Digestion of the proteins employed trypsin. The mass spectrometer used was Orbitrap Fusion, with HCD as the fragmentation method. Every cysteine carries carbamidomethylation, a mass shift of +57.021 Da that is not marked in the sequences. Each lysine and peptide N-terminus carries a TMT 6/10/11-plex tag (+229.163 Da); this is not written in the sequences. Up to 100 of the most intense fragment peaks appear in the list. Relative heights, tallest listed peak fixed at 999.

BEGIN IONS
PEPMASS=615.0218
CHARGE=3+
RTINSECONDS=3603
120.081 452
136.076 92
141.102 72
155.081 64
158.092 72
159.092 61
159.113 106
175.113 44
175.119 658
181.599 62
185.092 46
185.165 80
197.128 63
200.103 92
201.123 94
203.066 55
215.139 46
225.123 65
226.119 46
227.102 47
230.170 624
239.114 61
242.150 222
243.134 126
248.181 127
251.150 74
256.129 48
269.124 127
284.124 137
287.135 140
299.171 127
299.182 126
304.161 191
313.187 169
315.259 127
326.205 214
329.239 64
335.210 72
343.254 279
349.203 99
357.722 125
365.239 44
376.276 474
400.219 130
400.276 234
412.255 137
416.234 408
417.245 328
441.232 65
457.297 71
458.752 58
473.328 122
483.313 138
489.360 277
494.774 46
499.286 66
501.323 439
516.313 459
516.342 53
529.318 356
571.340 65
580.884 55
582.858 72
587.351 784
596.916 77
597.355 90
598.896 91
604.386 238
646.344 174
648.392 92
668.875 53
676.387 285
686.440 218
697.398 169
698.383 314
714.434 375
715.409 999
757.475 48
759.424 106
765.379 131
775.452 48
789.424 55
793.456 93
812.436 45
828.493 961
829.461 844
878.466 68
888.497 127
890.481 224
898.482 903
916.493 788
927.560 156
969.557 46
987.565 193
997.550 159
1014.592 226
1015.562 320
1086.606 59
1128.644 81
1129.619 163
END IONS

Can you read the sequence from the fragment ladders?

The precursor is at m/z 615.0218, its charge is 3+, and its neutral mass is 1842.044 Da.

Series: y; read from: C-terminus; start: water plus a proton (19.018):
y1 175.119: +156.101 = R
y2 304.161: +129.042 = E
y3 417.245: +113.084 = L/I
y4 516.313: +99.068 = V
y5 587.351: +71.038 = A
y6 715.409: +128.058 = Q
y7 828.493: +113.084 = L/I
y8 927.560: +99.067 = V
y9 1014.592: +87.032 = S
y10 1129.619: +115.027 = D
MH+ - last y ion: 713.43 = an unassigned stretch

Starting from a proton (1.007), the b series reads from the N-terminus:
b1 343.254: +342.247 = L/I with the terminal +229.16
b2 400.276: +57.022 = G
b3 501.323: +101.047 = T
b5 714.434: +213.111 = tentatively G + R, or N + V, order unknown
b6 829.461: +115.027 = D
b7 916.493: +87.032 = S
b8 1015.562: +99.069 = V
b9 1128.644: +113.082 = L/I

These singly charged ions give only part of the sequence: LGT<gap 213.111>DSVLQAVLER. Each L may be isoleucine.

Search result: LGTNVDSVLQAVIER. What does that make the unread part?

213.111 = NV (calculated 213.111)
Its calculated mass is 1842.041 Da, and the precursor gives 1842.044.

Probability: 99%
Interpreted peaks:
175.119	y1
304.161	y2
417.245	y3
516.313	y4
587.351	y5
715.409	y6
828.493	y7
927.560	y8
1014.592	y9
1129.619	y10
343.254	b1
400.276	b2
501.323	b3
714.434	b5
829.461	b6
916.493	b7
1015.562	b8
1128.644	b9
158.092	y1-NH3
287.135	y2-NH3
400.219	y3-NH3
499.286	y4-NH3
698.383	y6-NH3
349.203	y6-H2O^2
483.313	b3-H2O
597.355	b4-H2O
812.436	b6-NH3
898.482	b7-H2O
997.550	b8-H2O
315.259	a1
473.328	a3
686.440	a5
888.497	a7
987.565	a8
200.103	internal-QA
203.066	internal-DS
215.139	internal-IE-CO
225.123	internal-IE-H2O
242.150	internal-LQ
243.134	internal-IE
299.171	internal-QAV
313.187	internal-LQA
412.255	internal-VLQA
230.170	tag ion